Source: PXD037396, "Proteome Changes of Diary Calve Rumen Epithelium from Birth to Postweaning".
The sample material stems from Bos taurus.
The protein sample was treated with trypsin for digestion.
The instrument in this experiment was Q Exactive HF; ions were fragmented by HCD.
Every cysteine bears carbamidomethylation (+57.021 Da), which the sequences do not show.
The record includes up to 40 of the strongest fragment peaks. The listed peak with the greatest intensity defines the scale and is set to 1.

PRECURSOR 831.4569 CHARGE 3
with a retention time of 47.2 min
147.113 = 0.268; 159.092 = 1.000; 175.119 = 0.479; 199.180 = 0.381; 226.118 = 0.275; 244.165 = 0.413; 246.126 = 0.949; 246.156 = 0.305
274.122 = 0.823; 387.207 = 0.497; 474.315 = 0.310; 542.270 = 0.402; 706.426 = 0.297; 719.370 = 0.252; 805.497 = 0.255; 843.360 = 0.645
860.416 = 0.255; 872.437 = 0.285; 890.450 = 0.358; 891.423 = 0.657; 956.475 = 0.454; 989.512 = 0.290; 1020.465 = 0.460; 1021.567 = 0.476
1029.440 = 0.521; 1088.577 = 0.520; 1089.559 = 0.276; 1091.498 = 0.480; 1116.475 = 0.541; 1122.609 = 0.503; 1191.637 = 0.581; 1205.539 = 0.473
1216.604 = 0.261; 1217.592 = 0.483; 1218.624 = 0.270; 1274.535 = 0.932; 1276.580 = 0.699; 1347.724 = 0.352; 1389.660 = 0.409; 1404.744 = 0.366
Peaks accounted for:
175.119 y(1)
226.118 int GPA
706.426 y(6)
805.497 y(7)
872.437 b(10)-18
890.450 b(10)
989.512 b(11)
1021.567 y(9)
1088.577 b(12)
1122.609 y(10)
1347.724 y(12)
1404.744 y(13)
Plausible peptides: {"AHLQGPAGASVVGPQTSEVFAITVR": "90%"}
Molecular formula: C110H178N32O34; Monoisotopic mass: 2491.3183 Da; Precursor error: +12.2 ppm; Backbone bonds with an ion: 9 of 24; Organism: Bos taurus; Neutral mass: 2491.349 Da
Likely interfering peptide: CLLANAEGDGELCIK/2 at m/z 831.90, with y(1) 147.113, b(2) 274.122, b(3) 387.207, y(6) 719.370, y(8) 891.423, y(9) 1020.465, y(10) 1091.498, y(11) 1205.539, y(12) 1276.580, y(13) 1389.660